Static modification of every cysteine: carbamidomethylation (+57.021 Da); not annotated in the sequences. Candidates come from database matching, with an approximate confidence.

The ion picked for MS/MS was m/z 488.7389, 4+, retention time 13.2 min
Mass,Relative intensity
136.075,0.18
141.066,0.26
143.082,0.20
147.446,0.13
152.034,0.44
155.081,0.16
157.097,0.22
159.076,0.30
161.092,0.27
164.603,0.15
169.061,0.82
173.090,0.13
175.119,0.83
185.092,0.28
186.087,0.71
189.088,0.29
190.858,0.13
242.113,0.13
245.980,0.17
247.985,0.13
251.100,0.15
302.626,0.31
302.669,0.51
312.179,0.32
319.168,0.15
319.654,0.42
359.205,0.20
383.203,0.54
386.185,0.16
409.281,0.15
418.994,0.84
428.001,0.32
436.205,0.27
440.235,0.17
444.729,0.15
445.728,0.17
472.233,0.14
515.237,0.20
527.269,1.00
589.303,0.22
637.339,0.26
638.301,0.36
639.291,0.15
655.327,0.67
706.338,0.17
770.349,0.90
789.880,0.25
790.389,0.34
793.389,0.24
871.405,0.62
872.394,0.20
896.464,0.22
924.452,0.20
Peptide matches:
- GQTSPRPGAASATDQSQHR, probability 99%
Chemical formula: C77H126N30O30; Mass error: +0.5 ppm; Share of listed intensity explained: 58%; Cleavages seen: 10 of 18; Protein: Protein furry (A0A068Y5J8); Precursor neutral mass: 1950.926 Da; Order not shown by the fragments: G1-Q2, T3-S4, P5-A10, S11-A12
Peak assignments: 175.12 y1+, 312.18 y2+, 440.24 y3+, 527.27 y4+, 655.33 y5+, 770.35 y6+, 871.41 y7+, 436.21 y7++, 515.24 y9++, 789.88 y15++, 186.09 b2+, 638.30 y5-NH3+, 319.17 y5-H2O++, 319.65 y5-NH3++, 169.06 b2-NH3+, 141.07 internal-AS-H2O, 143.08 internal-AA, 155.08 internal-PG, 157.10 internal-SP-CO, 159.08 internal-AS, 161.09 internal-TS-CO, 173.09 internal-AT, 185.09 internal-SP, 189.09 internal-TS

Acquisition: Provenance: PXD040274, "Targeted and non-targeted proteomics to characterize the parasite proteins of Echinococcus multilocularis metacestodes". Sampled organism(s): Echinococcus multilocularis. The peptides come from proteins digested with trypsin. These are HCD spectra.